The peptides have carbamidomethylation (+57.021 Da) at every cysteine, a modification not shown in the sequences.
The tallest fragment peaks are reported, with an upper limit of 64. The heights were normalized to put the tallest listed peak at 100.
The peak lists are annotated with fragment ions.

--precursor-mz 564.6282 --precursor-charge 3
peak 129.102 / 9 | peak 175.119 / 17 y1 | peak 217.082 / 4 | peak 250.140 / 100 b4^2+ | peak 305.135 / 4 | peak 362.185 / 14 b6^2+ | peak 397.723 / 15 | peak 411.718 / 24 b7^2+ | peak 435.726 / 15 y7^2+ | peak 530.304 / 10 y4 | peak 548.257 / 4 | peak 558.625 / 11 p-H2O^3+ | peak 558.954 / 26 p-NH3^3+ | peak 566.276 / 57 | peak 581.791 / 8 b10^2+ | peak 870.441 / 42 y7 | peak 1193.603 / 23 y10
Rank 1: RRADHSVPQDQINR
Certainty: 0.90
Also possible: nothing close
Mods: none
Monoisotopic mass: 1690.8612 Da
Precursor error: +0.9 ppm
Explained intensity: 76%
Cleavages seen: 5 of 13
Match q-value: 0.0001
Taxon: Pseudomonas putida
Precursor neutral mass: 1690.863 Da

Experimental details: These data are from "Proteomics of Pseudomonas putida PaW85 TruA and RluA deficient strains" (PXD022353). Derived from Pseudomonas putida KT2440. Sample details: strain: PaW85 (KT2440 isogenic); material: whole cells; genotype: rluA deletion; medium: M9 glucose + casamino acids; time: mid-log phase. Proteins were proteolysed with trypsin. Instrument: LTQ Orbitrap XL.